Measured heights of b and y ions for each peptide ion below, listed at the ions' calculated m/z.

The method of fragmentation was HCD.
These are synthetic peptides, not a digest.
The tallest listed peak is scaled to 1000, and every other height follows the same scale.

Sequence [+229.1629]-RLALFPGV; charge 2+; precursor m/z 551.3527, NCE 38
118.086 <20> "y1"
175.108 <40> "y2"
272.160 <1000> "y3"
342.242 <180> "b4++"
386.271 <60> "b1"
415.776 <480> "b5++"
419.229 <90> "y4"
464.303 <220> "b6++"
492.813 <200> "b7++"
499.355 <20> "b2"
570.393 <90> "b3"
683.477 <270> "b4"
830.545 <370> "b5"
984.619 <30> "b7"

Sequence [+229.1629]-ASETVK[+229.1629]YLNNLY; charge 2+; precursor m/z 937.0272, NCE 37
182.081 <20> "y1"
295.165 <20> "y2"
301.207 <230> "b1"
388.239 <140> "b2"
517.282 <310> "b3"
537.832 <550> "b6++"
618.330 <410> "b4"
619.363 <550> "b7++"
675.905 <380> "b8++"
717.398 <370> "b5"
732.927 <710> "b9++"
789.948 <1000> "b10++"
846.490 <180> "b11++"
1074.656 <140> "b6"
1156.656 <120> "y7"
1237.719 <70> "b7"
1255.725 <30> "y8"
1356.772 <40> "y9"
1464.846 <40> "b9"
1572.847 <40> "y11"

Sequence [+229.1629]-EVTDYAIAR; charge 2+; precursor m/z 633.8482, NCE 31
175.119 <400> "y1"
246.156 <40> "y2"
359.213 <230> "b1"
430.277 <60> "y4"
458.281 <100> "b2"
559.329 <50> "b3"
593.341 <760> "y5"
674.356 <860> "b4"
708.367 <60> "y6"
809.415 <180> "y7"
837.419 <360> "b5"
908.456 <1000> "b6"
1021.540 <230> "b7"
1092.578 <180> "b8"

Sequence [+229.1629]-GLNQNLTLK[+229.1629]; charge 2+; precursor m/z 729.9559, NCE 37
287.192 <531> "b1"
376.276 <1000> "y1"
400.276 <469> "b2"
489.360 <469> "y2"
514.319 <469> "b3"
590.407 <594> "y3"
642.377 <375> "b4"
703.492 <250> "y4"
756.420 <625> "b5"
817.534 <281> "y5"
869.504 <375> "b6"
945.593 <125> "y6"
970.552 <344> "b7"
1059.636 <188> "y7"
1083.636 <188> "b8"
1172.720 <31> "y8"

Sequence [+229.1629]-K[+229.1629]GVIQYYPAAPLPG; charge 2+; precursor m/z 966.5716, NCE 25
173.092 <600> "y2"
286.176 <20> "y3"
383.229 <240> "y4"
454.266 <80> "y5"
587.428 <10> "b1"
622.356 <160> "y7"
655.897 <450> "b7++"
704.424 <40> "b8++"
739.942 <290> "b9++"
743.518 <20> "b3"
775.461 <1000> "b10++"
785.419 <20> "y8"
823.987 <60> "b11++"
856.602 <30> "b4"
880.529 <520> "b12++"
984.661 <20> "b5"
1147.724 <40> "b6"
1310.787 <160> "b7"
1478.877 <30> "b9"
1549.914 <110> "b10"

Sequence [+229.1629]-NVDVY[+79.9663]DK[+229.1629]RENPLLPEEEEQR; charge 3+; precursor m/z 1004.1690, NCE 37
175.119 <280> "y1"
303.178 <430> "y2"
344.213 <300> "b1"
432.220 <130> "y3"
443.282 <140> "b2"
558.308 <480> "b3"
561.263 <120> "y4"
657.377 <70> "b4"
690.305 <130> "y5"
764.900 <60> "b8++"
829.421 <50> "b9++"
886.443 <130> "b10++"
916.401 <340> "y7"
991.511 <90> "b12++"
998.537 <1000> "y14++"
1015.434 <270> "b6"
1029.485 <120> "y8"
1048.053 <80> "b13++"
1227.099 <70> "y17++"
1239.622 <190> "y10"
1353.664 <70> "y11"
1354.665 <50> "b18++"

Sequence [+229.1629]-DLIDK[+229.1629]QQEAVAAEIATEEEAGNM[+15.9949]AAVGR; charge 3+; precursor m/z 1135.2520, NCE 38
175.119 <80> "y1"
232.140 <100> "y2"
331.209 <50> "y3"
345.197 <220> "b1"
402.246 <70> "y4"
458.281 <130> "b2"
473.283 <90> "y5"
522.329 <60> "b5++"
571.365 <90> "b3"
586.358 <100> "b6++"
650.387 <230> "b7++"
686.392 <380> "b4"
714.909 <780> "b8++"
750.427 <1000> "b9++"
799.961 <730> "b10++"
835.480 <620> "b11++"
862.420 <70> "y9"
870.998 <450> "b12++"
935.520 <650> "b13++"
991.463 <30> "y10"
992.062 <120> "b14++"
1027.580 <70> "b15++"
1043.650 <20> "b5"
1120.505 <40> "y11"
1142.625 <20> "b17++"
1171.709 <40> "b6"
1249.548 <20> "y12"
1271.668 <40> "b19++"
1299.767 <20> "b7"
1350.595 <30> "y13"
1421.633 <50> "y14"
1428.810 <30> "b8"
1499.847 <20> "b9"

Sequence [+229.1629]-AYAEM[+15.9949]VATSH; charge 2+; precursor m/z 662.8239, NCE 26
156.077 <1000> "y1"
243.109 <540> "y2"
301.207 <50> "b1"
344.156 <280> "y3"
415.194 <210> "y4"
464.271 <50> "b2"
514.262 <40> "y5"
535.308 <60> "b3"
661.297 <30> "y6"
664.350 <140> "b4"
811.386 <160> "b5"
910.454 <170> "b6"
981.491 <290> "b7"
1024.440 <30> "y9"
1082.539 <280> "b8"
1169.571 <260> "b9"